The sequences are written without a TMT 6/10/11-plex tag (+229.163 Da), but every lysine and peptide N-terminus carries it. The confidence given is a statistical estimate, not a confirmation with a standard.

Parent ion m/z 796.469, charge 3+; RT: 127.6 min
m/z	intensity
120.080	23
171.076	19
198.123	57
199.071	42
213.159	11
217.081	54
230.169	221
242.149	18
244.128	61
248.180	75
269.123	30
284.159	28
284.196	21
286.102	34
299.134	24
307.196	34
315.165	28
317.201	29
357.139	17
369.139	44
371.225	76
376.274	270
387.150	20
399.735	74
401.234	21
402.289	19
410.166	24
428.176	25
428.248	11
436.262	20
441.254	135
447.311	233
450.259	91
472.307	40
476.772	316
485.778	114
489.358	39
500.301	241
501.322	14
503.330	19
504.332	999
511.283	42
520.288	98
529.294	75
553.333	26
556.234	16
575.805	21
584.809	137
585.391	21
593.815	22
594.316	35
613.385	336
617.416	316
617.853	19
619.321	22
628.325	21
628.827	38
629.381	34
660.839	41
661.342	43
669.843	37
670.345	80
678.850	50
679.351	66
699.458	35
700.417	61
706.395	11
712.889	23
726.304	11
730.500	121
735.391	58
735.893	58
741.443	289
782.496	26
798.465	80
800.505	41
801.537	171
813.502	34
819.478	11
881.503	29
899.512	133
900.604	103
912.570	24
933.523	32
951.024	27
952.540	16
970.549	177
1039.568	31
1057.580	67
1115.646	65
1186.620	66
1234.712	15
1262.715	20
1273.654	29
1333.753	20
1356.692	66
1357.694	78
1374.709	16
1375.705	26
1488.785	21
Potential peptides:
* GGGVIQGTASESTLVALLGAK [almost certain]
Chemical formula: C99[13C]8H185N25[15N]2O33 | Calculated monoisotopic mass: 2386.3837 Da | Matched intensity: 60% | Bond coverage: 18 of 20 | Neutral mass: 2386.385 Da | Order not fixed by the main ion series: G1-G3
Ions assigned:
199.071: internal SE-H2O
213.159: internal VI
217.081: internal SE
230.169: cleaved tag
242.149: internal IQ
284.196: internal LVA
376.274: y1+
401.234: b3+
447.311: y2+
472.307: a4+
500.301: b4+
504.332: y3+
585.391: a5+
613.385: b5+
617.416: y4+
700.417: y12-H2O++
730.500: y5+
741.443: b6+
798.465: b7+
801.537: y6+
881.503: b8-H2O+
899.512: b8+
900.604: y7+
952.540: b9-H2O+
970.549: b9+
1039.568: b10-H2O+
1057.580: b10+
1186.620: b11+
1273.654: b12+
1356.692: b13-H2O+
1357.694: b13-H2O+ iso1
1374.709: b13+
1375.705: b13+ iso1

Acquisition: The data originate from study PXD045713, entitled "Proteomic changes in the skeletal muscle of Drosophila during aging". Biological source: Drosophila melanogaster. Sample conditions: run type: fraction series; strain: w1118; material: thorax (skeletal muscle), male; mixed conditions: age 1 week and 8 weeks; fraction: 4. Digestion protease: trypsin. Instrument used: Orbitrap Fusion. Fragmentation used: HCD.